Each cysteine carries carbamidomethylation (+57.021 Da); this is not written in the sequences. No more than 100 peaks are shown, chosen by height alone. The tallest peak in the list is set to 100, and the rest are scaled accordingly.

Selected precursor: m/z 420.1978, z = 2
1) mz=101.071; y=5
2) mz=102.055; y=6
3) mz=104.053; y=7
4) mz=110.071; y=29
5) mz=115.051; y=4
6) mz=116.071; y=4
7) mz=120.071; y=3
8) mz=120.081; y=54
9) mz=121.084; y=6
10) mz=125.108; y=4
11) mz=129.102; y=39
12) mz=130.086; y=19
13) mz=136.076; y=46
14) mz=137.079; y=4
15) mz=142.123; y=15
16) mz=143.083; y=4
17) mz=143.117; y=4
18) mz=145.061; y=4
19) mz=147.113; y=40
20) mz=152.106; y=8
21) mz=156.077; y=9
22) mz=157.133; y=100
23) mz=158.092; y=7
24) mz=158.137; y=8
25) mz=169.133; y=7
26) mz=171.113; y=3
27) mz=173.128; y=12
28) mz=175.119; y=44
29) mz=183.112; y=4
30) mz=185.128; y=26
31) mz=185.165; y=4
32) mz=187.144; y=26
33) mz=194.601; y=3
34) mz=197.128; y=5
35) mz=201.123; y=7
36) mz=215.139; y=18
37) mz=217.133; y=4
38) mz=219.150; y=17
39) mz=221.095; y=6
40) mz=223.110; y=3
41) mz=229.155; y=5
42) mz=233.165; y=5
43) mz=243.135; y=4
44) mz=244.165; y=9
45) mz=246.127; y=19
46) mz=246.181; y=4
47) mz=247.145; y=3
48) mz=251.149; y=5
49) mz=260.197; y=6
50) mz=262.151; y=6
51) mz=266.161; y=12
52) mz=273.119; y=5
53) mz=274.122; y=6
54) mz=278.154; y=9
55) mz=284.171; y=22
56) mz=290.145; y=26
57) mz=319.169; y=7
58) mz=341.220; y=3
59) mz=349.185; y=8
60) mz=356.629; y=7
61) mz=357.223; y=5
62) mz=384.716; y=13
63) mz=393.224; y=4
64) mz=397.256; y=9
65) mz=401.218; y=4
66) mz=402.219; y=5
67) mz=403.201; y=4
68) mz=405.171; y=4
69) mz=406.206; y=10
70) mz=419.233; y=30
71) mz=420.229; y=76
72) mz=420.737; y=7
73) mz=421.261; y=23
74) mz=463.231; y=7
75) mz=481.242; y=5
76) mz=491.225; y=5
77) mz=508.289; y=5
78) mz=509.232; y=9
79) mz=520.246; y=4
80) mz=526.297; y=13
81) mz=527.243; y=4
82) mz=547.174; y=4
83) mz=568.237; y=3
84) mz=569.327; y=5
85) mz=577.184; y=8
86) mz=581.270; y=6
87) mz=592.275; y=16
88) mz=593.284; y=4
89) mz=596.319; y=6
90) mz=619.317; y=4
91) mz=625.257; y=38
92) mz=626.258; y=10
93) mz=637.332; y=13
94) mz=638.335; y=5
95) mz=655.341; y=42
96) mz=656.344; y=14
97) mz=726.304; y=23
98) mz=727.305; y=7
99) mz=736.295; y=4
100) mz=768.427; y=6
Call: LTGYDDR
Match probability: 99%
Close rivals: none close
Mods: none; Molecular formula: C35H54N10O14; Calculated monoisotopic mass: 838.3821 Da; Mass error: -1.2 ppm; Matched intensity: 22%; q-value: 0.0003; Observed mass: 838.381 Da; Order not shown by the fragments: none
Peak assignments:
- 136.08: Imm-Y
- 137.08: Imm-Y isotope
- 158.09: y1-NH3
- 175.12: y1
- 187.14: a2
- 197.13: b2-H2O
- 215.14: b2
- 244.17: a3
- 273.12: y2-NH3
- 290.15: y2
- 405.17: y3
- 568.24: y4
- 625.26: y5
- 626.26: y5 isotope
- 726.30: y6
- 727.31: y6 isotope

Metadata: Sampled organism(s): Arabidopsis thaliana. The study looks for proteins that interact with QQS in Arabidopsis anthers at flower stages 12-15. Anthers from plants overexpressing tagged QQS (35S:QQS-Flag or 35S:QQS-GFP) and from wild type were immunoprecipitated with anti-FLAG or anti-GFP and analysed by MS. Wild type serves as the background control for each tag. Conditions of this sample: material: anthers; time: flower stage 12-15; genotype: QQS overexpression (35S:QQS-Flag); extract: anti-FLAG immunoprecipitation. Proteins were cut into peptides with trypsin. Mass spectrometer: LTQ. Fragmentation method: HCD.